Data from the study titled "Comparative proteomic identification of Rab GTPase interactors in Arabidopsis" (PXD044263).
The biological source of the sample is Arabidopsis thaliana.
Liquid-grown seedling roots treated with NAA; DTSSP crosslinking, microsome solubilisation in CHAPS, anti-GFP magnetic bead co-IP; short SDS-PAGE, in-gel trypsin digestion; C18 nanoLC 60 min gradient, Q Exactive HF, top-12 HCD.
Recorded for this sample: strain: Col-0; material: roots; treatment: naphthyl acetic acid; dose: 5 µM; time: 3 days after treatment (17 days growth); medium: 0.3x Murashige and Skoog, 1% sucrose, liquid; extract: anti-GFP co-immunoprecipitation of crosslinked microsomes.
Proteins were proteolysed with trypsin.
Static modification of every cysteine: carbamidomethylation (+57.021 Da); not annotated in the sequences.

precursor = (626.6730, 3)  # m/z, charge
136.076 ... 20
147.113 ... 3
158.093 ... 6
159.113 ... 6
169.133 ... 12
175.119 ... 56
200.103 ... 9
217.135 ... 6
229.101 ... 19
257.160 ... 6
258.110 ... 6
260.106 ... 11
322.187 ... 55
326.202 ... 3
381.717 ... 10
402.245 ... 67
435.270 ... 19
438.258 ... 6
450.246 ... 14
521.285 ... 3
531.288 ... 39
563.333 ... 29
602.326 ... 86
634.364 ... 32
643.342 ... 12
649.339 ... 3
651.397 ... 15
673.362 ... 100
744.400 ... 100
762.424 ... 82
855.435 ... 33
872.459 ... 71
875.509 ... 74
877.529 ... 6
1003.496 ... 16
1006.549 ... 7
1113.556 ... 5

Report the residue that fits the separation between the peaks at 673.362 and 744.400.
With a residue mass of 71.037, alanine (A) matches the gap of 71.038.

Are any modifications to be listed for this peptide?
Nope.

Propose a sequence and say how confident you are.
IAHLQAQLMQAAAEGAVR
Estimated probability: 0.99

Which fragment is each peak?
175.119: y1 +R
402.245: y4 +GAV
531.288: y5 +E
602.326: y6 +A
673.362: y7 +A
744.400: y8 +A
872.459: y9 +Q
1003.496: y10 +M
322.187: b3 +IAH
435.270: b4 +L
563.333: b5 +Q
634.364: b6 +A
762.424: b7 +Q
381.717: b7^2+
875.509: b8 +L
438.258: b8^2+
1006.549: b9 +M
158.093: y1-NH3
257.160: y2-NH3
855.435: y9-NH3
649.339: y13-H2O^2+
200.103: internal QA
258.110: internal AEG
260.106: internal MQ
450.246: internal AHLQ

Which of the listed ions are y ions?
y1, y4, y5, y6, y7, y8, y9 and y10.

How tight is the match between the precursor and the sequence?
theoretical_mz=626.6720; error=+1.6 ppm.